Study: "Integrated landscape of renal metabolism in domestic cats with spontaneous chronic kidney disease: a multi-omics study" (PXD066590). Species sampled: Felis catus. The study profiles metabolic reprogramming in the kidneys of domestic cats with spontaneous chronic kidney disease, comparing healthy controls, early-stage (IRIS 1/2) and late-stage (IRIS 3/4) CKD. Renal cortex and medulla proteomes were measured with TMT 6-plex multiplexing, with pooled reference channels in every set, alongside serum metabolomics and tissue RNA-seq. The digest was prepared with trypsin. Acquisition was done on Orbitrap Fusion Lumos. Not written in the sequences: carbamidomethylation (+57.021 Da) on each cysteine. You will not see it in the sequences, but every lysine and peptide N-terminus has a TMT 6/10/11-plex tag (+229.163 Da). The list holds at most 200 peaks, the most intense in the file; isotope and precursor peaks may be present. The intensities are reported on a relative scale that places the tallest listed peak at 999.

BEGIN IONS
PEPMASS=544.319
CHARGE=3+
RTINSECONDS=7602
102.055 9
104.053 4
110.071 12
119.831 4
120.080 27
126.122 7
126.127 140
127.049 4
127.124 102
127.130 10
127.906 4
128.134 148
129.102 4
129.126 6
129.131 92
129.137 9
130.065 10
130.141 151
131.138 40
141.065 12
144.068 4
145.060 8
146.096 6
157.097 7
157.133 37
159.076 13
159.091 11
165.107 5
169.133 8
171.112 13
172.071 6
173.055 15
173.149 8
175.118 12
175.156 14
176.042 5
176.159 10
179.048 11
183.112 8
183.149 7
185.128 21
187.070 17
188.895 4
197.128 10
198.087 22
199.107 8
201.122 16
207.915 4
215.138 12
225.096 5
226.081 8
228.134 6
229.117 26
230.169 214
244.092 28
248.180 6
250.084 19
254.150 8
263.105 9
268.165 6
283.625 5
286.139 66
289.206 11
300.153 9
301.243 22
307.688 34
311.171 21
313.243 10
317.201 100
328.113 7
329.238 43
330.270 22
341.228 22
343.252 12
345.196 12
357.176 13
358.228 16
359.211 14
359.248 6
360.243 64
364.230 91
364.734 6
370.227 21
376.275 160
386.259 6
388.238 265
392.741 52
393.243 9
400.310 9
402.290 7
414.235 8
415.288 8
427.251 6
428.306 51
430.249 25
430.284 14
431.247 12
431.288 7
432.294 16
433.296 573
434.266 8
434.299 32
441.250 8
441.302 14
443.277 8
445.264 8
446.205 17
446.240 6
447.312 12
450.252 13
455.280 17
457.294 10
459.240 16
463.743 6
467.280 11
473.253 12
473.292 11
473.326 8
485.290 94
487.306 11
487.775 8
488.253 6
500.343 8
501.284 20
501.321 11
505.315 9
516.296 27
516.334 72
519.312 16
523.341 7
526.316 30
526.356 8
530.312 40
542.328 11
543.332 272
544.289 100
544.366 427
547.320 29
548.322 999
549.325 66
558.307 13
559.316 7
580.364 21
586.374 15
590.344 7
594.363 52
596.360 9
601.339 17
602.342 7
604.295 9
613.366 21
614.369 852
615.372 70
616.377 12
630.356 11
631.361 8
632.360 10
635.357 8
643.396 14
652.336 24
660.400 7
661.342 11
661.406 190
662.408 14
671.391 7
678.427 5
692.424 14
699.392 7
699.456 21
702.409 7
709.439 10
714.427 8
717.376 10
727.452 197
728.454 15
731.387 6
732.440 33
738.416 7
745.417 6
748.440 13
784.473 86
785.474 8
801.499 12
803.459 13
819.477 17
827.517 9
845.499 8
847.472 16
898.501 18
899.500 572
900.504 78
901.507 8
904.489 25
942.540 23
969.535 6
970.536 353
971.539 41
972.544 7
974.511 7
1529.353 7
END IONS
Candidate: VVDALGN[+0.9840]AIDGK, 0.99
Modifications: deamidation on N7 | Elemental formula: C66[13C]8H125N15[15N]2O23 | Theoretical neutral mass: 1629.9343 Da | Protein: ATP synthase subunit alpha (ATP5F1A, A0ABI7YD11) | Location: 150-161 | Protein's organism: Felis catus | Precursor neutral mass: 1629.935 Da | Order taken from the database: D3-A4
Peak annotations: 126.122 = reporter | 126.127 = reporter | 127.124 = reporter | 127.130 = reporter | 128.134 = reporter | 129.126 = reporter | 129.131 = reporter | 129.137 = reporter | 130.141 = reporter | 131.138 = reporter | 145.060 = GN[+0.9840]-CO internal | 157.133 = AL-CO internal | 159.076 = DA-CO internal | 171.112 = LG internal | 173.055 = GN[+0.9840] internal | 185.128 = AL internal | 187.070 = DA internal | 201.122 = ID-CO internal | 229.117 = ID internal | 230.169 = whole tag | 244.092 = GN[+0.9840]A internal | 286.139 = VDA internal | 300.153 = DAL internal | 301.243 = a(1) | 329.238 = b(1) | 357.176 = DALG internal | 359.248 = y(1)-NH3 | 376.275 = y(1) | 400.310 = a(2) | 415.288 = y(2)-H2O | 428.306 = b(2) | 433.296 = y(2) | 434.299 = y(2) M+1 | 530.312 = y(3)-H2O | 548.322 = y(3) | 549.325 = y(3) M+1 | 586.374 = a(4) | 596.360 = b(4)-H2O | 614.369 = b(4) | 615.372 = b(4) M+1 | 616.377 = b(4) M+2 | 643.396 = y(4)-H2O | 661.406 = y(4) | 662.408 = y(4) M+1 | 699.456 = a(5) | 709.439 = b(5)-H2O | 714.427 = y(5)-H2O | 727.452 = b(5) | 728.454 = b(5) M+1 | 732.440 = y(5) | 784.473 = b(6) | 785.474 = b(6) M+1 | 847.472 = y(6) | 899.500 = b(7) | 900.504 = b(7) M+1 | 901.507 = b(7) M+2 | 904.489 = y(7) | 942.540 = a(8) | 970.536 = b(8) | 971.539 = b(8) M+1 | 972.544 = b(8) M+2